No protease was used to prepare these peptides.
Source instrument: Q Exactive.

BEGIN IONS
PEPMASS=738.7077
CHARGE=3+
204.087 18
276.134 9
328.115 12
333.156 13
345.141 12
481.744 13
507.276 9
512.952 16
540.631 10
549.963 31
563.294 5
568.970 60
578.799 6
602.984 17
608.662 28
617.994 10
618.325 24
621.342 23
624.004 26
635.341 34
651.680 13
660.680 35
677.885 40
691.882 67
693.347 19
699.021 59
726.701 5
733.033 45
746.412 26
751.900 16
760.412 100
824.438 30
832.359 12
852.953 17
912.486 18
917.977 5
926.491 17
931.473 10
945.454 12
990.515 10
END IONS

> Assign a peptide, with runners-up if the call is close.
#1 KEDRRYNPPIIHQGFQDT [0.99]

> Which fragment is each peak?
276.134 int. FQ, 333.156 int. QGF, 345.141 y3-18, 481.744 b7^2, 578.799 b9^2, 635.341 b10^2, 691.882 b11^2, 733.033 parent-17^3, 751.900 b12-17^2, 760.412 b12^2, 824.438 b13^2, 832.359 y7, 852.953 b14^2, 917.977 b15-17^2, 926.491 b15^2, 990.515 b16^2

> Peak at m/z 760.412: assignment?
m/z 760.412 is b12^2: the first 12 residues (KEDRRYNPPIIH), charge 2+.

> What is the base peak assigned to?
What appears at m/z 760.412 is b12^2, namely the first 12 residues (KEDRRYNPPIIH), charge 2+.

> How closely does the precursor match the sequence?
Calc. m/z 738.7065, error +1.6 ppm.